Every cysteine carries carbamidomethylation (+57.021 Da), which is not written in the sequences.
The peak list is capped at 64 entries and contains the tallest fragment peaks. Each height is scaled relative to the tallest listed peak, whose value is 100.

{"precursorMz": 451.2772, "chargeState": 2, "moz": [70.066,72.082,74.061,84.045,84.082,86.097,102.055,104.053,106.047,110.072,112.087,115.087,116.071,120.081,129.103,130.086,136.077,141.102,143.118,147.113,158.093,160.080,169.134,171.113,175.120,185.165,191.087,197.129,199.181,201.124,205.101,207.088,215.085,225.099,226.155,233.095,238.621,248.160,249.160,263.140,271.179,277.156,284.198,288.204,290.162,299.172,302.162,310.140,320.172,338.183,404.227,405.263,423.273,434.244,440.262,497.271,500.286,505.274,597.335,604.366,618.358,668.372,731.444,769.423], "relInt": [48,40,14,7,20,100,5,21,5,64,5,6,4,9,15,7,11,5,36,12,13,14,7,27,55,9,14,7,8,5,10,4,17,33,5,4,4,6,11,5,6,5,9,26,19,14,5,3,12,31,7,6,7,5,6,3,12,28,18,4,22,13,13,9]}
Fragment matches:
72.082	immonium V
74.061	immonium T
86.097	immonium L/I
112.087	immonium R-NH3
143.118	a2
158.093	y1-NH3
171.113	b2
175.120	y1
284.198	b3
404.227	y4
505.274	y5
618.358	y6
731.444	y7
Candidate: AVLLTATGR
P(correct): 0.99
Alternative assignments: none in contention
Modified residues: none
Monoisotopic mass: 900.5393 Da
Backbone bonds with an ion: 5 of 8
Source protein: 1,2-epoxyphenylacetyl-CoA isomerase (paaG2, A0ABY3Z040)
Protein positions: 50-58
Protein's organism: Streptomyces rimosus
Measured neutral mass: 900.540 Da
Order not fixed by the main ion series: A1-V2, A6-G8

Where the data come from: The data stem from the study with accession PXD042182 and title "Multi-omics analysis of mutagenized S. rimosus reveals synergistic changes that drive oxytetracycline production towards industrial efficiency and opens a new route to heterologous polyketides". The sample was taken from Streptomyces rimosus subsp. rimosus. Sample conditions: material: cells. The proteins were cleaved with trypsin. MS instrument: Q Exactive HF. Fragment m/z values are singly charged equivalents where a charge could be assigned, and as recorded otherwise.